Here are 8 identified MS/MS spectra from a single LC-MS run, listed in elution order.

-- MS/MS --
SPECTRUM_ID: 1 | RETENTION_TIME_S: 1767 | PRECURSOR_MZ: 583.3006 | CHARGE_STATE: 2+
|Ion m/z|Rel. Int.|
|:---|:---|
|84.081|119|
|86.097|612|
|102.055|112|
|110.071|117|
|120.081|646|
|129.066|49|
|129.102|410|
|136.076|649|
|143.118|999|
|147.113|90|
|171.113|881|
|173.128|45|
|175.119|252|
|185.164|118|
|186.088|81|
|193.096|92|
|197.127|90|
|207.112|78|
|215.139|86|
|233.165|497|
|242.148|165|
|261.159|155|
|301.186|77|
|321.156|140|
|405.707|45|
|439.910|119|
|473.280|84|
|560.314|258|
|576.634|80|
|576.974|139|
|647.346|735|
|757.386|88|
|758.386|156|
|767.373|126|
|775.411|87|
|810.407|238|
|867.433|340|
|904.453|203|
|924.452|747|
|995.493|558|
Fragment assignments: a(2) (143.118), b(2) (171.113), y(9) (924.452), y(6) (647.346), imm Y (136.076), imm L/I (86.097), y(10) (995.493), y(8) (867.433), y(5) (560.314), y(1) (175.119), y(7) (810.407), b(3) (242.148), y(4) (473.280), int NA (186.088), int AG (129.066), y(7)++ (405.707)
Candidate peptides:
#1 GLAGGYSSNALR (99%)
Modifications: none; Protein's organism: Frankia alni

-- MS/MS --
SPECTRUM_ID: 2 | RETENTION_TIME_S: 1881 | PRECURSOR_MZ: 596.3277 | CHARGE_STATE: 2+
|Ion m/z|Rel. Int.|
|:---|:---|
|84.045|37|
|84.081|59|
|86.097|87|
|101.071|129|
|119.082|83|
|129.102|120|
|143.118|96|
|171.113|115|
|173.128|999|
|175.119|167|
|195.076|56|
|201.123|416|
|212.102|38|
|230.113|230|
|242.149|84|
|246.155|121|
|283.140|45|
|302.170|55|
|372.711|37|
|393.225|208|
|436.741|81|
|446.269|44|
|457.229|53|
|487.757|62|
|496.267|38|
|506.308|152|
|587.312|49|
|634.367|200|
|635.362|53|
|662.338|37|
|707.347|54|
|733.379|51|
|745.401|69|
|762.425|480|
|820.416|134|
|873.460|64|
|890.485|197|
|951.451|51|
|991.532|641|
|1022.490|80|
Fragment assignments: a(2) (173.128), y(8) (991.532), y(6) (762.425), b(2) (201.123), int TQ (230.113), y(3) (393.225), y(5) (634.367), y(7) (890.485), y(1) (175.119), y(4) (506.308), imm Q (101.071), y(2) (246.155), imm L/I (86.097), int QI (242.149), y(6)-NH3 (745.401), y(7)-NH3 (873.460), y(8)-NH3++ (487.757), b(3) (302.170), int TQ-H2O (212.102), y(8)++ (496.267), imm Q-NH3 (84.045)
Candidate peptides:
#1 TVTQQQIFAR (99%)
Modifications: none; Protein's organism: Frankia alni

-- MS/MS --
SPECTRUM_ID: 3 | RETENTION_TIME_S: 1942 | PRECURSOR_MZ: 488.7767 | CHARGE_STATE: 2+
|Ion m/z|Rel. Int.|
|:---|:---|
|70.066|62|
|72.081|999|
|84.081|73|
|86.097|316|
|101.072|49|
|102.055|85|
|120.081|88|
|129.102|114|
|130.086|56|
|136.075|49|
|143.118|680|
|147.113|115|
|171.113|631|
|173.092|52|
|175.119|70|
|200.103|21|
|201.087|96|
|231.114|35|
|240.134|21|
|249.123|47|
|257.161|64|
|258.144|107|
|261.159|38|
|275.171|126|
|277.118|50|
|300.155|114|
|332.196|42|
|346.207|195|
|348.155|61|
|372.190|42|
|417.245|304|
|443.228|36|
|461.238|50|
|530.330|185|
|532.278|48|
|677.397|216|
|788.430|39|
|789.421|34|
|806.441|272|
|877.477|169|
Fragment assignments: imm V (72.081), a(2) (143.118), b(2) (171.113), imm L/I (86.097), y(4) (417.245), y(7) (806.441), y(6) (677.397), y(3) (346.207), y(5) (530.330), y(8) (877.477), y(2) (275.171), y(1) (147.113), b(3) (300.155), y(1)-H2O (129.102), y(2)-NH3 (258.144), int AE (201.087), imm F (120.081), imm E (102.055), imm K-NH3 (84.081), y(2)-H2O (257.161), int AEF (348.155), y(1)-NH3 (130.086), int AE-CO (173.092), int EF (277.118), int AEFL (461.238), imm Q (101.072), int EF-CO (249.123), int FLA (332.196), y(7)-H2O (788.430), int FL (261.159), y(7)-NH3 (789.421), int AQ (200.103)
Candidate peptides:
#1 VAEFLAAQK (99%)
Modifications: none; Protein's organism: Frankia alni

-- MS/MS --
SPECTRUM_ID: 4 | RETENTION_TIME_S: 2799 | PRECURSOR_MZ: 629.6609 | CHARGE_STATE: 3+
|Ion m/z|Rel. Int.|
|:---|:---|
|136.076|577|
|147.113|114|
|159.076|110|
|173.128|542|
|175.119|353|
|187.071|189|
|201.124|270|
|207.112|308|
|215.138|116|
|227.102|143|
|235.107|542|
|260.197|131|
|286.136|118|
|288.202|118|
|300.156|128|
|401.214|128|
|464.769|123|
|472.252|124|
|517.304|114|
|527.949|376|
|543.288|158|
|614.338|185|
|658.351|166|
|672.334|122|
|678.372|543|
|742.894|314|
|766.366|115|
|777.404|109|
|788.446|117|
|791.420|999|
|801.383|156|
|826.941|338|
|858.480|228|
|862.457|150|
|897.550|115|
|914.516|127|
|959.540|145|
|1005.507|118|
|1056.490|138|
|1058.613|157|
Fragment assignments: y(15)++ (791.420), imm Y (136.076), y(13)++ (678.372), b(2) (235.107), y(15)+++ (527.949), y(1) (175.119), y(16)++ (826.941), y(14)++ (742.894), a(2) (207.112), int EG (187.071), y(11)++ (614.338), y(17)++ (862.457), int PE (227.102), int LAD (300.156), y(8)++ (464.769), int EG-CO (159.076)
Candidate peptides:
#1 YAAPEGALADVAELQGRR (90%)
Modifications: none; Protein's organism: Frankia alni

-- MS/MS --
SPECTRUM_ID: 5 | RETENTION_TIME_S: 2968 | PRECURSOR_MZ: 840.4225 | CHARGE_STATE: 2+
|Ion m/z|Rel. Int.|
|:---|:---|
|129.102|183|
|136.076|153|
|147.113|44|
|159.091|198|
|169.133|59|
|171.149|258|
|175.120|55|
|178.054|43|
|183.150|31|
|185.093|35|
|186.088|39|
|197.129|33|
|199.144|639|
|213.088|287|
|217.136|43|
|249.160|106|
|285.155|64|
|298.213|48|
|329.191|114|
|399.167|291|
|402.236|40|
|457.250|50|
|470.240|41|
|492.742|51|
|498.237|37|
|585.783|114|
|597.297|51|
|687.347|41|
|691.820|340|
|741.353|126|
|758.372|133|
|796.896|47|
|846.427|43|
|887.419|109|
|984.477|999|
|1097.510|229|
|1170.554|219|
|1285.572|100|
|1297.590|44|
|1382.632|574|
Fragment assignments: y(9) (984.477), b(2) (199.144), y(12) (1382.632), y(12)++ (691.820), int PDW (399.167), int PD (213.088), a(2) (171.149), y(10) (1170.554), imm W (159.091), y(7) (758.372), y(13)++ (741.353), y(10)++ (585.783), y(3) (329.191), y(8) (887.419), y(11) (1285.572), int VP-CO (169.133), y(1) (175.120), y(9)++ (492.742), y(4) (457.250), b(3) (298.213), y(6) (687.347), int VPDW (498.237), int PD-CO (185.093), int VP (197.129)
Candidate peptides:
#1 VVVPDWPEATEQPGR (99%)
Modifications: none; Protein's organism: Frankia alni

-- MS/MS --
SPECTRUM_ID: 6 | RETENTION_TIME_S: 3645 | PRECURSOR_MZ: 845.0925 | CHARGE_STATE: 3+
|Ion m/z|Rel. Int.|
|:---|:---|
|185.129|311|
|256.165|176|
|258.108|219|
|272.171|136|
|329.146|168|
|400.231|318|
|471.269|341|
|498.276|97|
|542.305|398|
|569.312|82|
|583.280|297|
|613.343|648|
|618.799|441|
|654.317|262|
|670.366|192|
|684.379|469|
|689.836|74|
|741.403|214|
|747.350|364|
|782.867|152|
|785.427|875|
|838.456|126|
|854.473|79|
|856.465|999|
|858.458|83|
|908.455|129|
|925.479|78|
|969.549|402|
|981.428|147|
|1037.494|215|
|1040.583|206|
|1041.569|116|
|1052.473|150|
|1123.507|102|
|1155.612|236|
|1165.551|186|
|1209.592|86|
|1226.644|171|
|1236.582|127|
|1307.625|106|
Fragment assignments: y(10) (856.465), y(9) (785.427), y(7) (613.343), y(8) (684.379), b(11)++ (618.799), y(11) (969.549), y(6) (542.305), b(14)++ (747.350), y(5) (471.269), y(4) (400.231), b(2) (185.129), b(10)++ (583.280), b(12)++ (654.317), y(13) (1155.612), int EQ (258.108), b(9) (1037.494), y(12) (1040.583), b(10) (1165.551), b(3) (256.165), y(14) (1226.644), int EQA (329.146), b(15)++ (782.867), y(2) (272.171), b(8) (908.455), b(11) (1236.582), y(10)-H2O (838.456), b(12) (1307.625), b(13)++ (689.836)
Candidate peptides:
#1 LAAFKDDFEQAAADALATAAAAGARP (99%)
Modifications: none; Protein's organism: Frankia alni

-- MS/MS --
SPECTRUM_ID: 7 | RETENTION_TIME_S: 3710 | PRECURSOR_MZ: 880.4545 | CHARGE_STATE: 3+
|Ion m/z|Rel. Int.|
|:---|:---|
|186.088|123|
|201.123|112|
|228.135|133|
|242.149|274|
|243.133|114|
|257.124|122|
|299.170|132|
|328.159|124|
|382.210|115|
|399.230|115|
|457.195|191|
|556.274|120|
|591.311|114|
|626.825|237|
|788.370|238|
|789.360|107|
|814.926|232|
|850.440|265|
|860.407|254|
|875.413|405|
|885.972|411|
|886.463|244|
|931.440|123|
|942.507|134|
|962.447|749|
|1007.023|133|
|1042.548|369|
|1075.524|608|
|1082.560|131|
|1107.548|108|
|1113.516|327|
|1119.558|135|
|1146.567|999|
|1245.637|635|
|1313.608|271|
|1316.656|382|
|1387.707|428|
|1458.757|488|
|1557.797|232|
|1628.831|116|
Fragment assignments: y(10) (1146.567), y(8) (962.447), y(11) (1245.637), y(9) (1075.524), y(14) (1458.757), y(13) (1387.707), y(18)++ (885.972), y(7) (875.413), y(12) (1316.656), y(21)++ (1042.548), b(3) (242.149), y(17)++ (850.440), y(6) (788.370), y(16)++ (814.926), y(15) (1557.797), y(19)++ (942.507), y(20)++ (1007.023), b(4) (299.170), b(13) (1082.560), int NA (186.088), int AAGG (257.124), b(7) (556.274), y(16) (1628.831), int EL (243.133), int LS (201.123)
Candidate peptides:
#1 VAAGGAEAELAAAVAAAVALSSYQHNAR (99%)
Modifications: none; Protein's organism: Frankia alni

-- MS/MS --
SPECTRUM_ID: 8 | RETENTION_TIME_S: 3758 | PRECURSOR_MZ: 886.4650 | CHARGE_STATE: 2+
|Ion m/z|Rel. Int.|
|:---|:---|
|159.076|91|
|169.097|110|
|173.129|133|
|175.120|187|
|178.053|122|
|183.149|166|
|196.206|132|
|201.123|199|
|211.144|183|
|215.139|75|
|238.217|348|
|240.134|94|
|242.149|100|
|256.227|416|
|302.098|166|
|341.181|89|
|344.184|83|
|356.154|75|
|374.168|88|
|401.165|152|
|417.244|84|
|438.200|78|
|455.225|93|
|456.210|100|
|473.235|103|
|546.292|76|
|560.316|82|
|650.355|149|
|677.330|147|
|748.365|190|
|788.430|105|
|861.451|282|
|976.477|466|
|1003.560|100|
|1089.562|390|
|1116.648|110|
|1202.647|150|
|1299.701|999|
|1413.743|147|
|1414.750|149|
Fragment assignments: y(11) (1299.701), y(8) (976.477), y(9) (1089.562), y(7) (861.451), b(2) (201.123), y(6) (748.365), y(1) (175.120), int PL (211.144), int PL-CO (183.149), y(10) (1202.647), y(12) isotope (1414.750), y(11)++ (650.355), y(12) (1413.743), y(5) (677.330), a(2) (173.129), b(5) (473.235), b(5)-NH3 (456.210), b(3)-H2O (240.134), b(5)-H2O (455.225), int TG (159.076), b(4)-H2O (341.181), int TGTN (374.168), y(3) (417.244), y(4) (546.292)
Candidate peptides:
#1 VTGTNPLLDLAMELER (99%)
Modifications: none; Protein's organism: Frankia alni

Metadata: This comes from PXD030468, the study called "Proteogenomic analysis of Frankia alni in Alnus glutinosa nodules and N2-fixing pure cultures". Sample origin: Frankia alni. The sample: strain: ACN14a. The digest was prepared with trypsin. The instrument used was Q Exactive HF.